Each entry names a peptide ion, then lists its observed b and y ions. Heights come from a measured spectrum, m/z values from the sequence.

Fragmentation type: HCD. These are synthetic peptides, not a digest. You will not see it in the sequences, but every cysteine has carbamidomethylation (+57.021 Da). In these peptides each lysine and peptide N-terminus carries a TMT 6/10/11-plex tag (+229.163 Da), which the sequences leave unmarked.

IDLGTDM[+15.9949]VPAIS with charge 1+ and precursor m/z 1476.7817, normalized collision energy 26
m/z 343.254 intensiteit 3 b1
m/z 387.224 intensiteit 3 y4
m/z 458.281 intensiteit 12 b2
m/z 571.365 intensiteit 7 b3
m/z 628.387 intensiteit 3 b4
m/z 729.434 intensiteit 5 b5
m/z 844.461 intensiteit 40 b6
m/z 991.497 intensiteit 27 b7
m/z 1019.508 intensiteit 2 y10
m/z 1090.565 intensiteit 100 b8
m/z 1134.535 intensiteit 1 y11
m/z 1187.618 intensiteit 2 b9
m/z 1258.655 intensiteit 14 b10
m/z 1371.739 intensiteit 45 b11

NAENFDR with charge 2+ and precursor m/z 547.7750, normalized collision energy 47
m/z 175.119 intensiteit 100 y1
m/z 290.146 intensiteit 7 y2
m/z 344.213 intensiteit 28 b1
m/z 415.250 intensiteit 29 b2
m/z 437.214 intensiteit 4 y3
m/z 544.293 intensiteit 34 b3
m/z 551.257 intensiteit 15 y4
m/z 658.336 intensiteit 26 b4
m/z 680.300 intensiteit 3 y5
m/z 751.337 intensiteit 6 y6
m/z 920.431 intensiteit 6 b6

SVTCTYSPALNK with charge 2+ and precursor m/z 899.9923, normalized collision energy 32
m/z 317.202 intensiteit 58 b1
m/z 376.276 intensiteit 67 y1
m/z 416.271 intensiteit 72 b2
m/z 490.319 intensiteit 69 y2
m/z 517.318 intensiteit 35 b3
m/z 603.403 intensiteit 28 y3
m/z 677.349 intensiteit 31 b4
m/z 771.493 intensiteit 100 y5
m/z 778.397 intensiteit 35 b5
m/z 858.525 intensiteit 49 y6
m/z 941.460 intensiteit 32 b6
m/z 1021.588 intensiteit 14 y7
m/z 1028.492 intensiteit 53 b7
m/z 1122.636 intensiteit 15 y8
m/z 1196.582 intensiteit 12 b9
m/z 1383.714 intensiteit 14 y10

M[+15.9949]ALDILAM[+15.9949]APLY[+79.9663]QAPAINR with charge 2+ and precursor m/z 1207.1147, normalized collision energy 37
m/z 175.119 intensiteit 55 y1
m/z 289.162 intensiteit 38 y2
m/z 377.206 intensiteit 39 b1
m/z 402.246 intensiteit 25 y3
m/z 448.243 intensiteit 27 b2
m/z 473.283 intensiteit 8 y4
m/z 561.327 intensiteit 21 b3
m/z 570.336 intensiteit 100 y5
m/z 611.803 intensiteit 3 y10++
m/z 641.373 intensiteit 42 y6
m/z 676.354 intensiteit 80 b4
m/z 769.432 intensiteit 19 y7
m/z 789.438 intensiteit 34 b5
m/z 902.522 intensiteit 29 b6
m/z 973.559 intensiteit 20 b7
m/z 1012.461 intensiteit 10 y8
m/z 1120.594 intensiteit 5 b8
m/z 1191.631 intensiteit 5 b9
m/z 1222.598 intensiteit 63 y10
m/z 1293.635 intensiteit 35 y11
m/z 1511.708 intensiteit 4 y13
m/z 1624.792 intensiteit 3 y14

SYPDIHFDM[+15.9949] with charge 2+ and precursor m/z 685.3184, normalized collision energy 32
m/z 166.053 intensiteit 9 y1
m/z 281.080 intensiteit 5 y2
m/z 317.202 intensiteit 4 b1
m/z 428.149 intensiteit 7 y3
m/z 471.748 intensiteit 34 b6++
m/z 545.282 intensiteit 6 b7++
m/z 565.208 intensiteit 9 y4
m/z 602.795 intensiteit 22 b8++
m/z 678.292 intensiteit 7 y5
m/z 692.345 intensiteit 100 b4
m/z 805.429 intensiteit 75 b5
m/z 890.371 intensiteit 1 y7
m/z 942.488 intensiteit 11 b6

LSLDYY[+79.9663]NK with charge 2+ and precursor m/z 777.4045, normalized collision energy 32
m/z 343.254 intensiteit 61 b1
m/z 376.276 intensiteit 29 y1
m/z 430.286 intensiteit 38 b2
m/z 490.319 intensiteit 18 y2
m/z 543.370 intensiteit 26 b3
m/z 658.397 intensiteit 100 b4
m/z 733.348 intensiteit 17 y3
m/z 821.461 intensiteit 14 b5
m/z 896.412 intensiteit 67 y4
m/z 1011.439 intensiteit 23 y5
m/z 1064.490 intensiteit 6 b6
m/z 1124.523 intensiteit 14 y6
m/z 1178.533 intensiteit 9 b7
m/z 1211.555 intensiteit 34 y7